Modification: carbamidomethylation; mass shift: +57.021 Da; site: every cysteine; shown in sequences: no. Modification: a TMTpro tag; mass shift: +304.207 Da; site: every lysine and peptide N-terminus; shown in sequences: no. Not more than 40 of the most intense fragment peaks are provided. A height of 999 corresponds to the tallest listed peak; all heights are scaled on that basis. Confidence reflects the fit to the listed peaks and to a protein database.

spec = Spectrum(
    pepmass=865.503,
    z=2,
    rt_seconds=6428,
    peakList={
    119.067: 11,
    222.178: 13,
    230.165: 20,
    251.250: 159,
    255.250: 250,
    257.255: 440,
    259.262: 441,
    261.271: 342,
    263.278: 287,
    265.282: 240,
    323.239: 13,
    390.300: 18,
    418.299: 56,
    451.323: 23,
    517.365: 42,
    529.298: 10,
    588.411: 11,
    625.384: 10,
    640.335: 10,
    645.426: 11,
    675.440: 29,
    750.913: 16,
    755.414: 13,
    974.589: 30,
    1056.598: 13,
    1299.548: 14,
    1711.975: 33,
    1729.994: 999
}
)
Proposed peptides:
#1 LVASGELMSSK, good, 90%
Mods: only the fixed ones
Elemental formula: C63[13C]14H134N14[15N]4O23S
Share of listed intensity explained: 6%
Backbone bonds with an ion: 7 of 10
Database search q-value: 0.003
Observed mass: 1728.991 Da
Peptide ends: one end was not made by the enzyme
Residues whose order the peaks leave open: G5-L7
Annotated peaks: 451.323 [y(1)], 625.384 [y(3)], 418.299 [b(1)], 517.365 [b(2)], 588.411 [b(3)], 675.440 [b(4)], 974.589 [b(7)], 390.300 [a(1)]

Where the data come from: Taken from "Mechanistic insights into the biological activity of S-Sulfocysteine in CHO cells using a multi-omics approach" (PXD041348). The sample was obtained from Cricetulus griseus. The proteins had been digested by trypsin. The instrument was timsTOF Pro.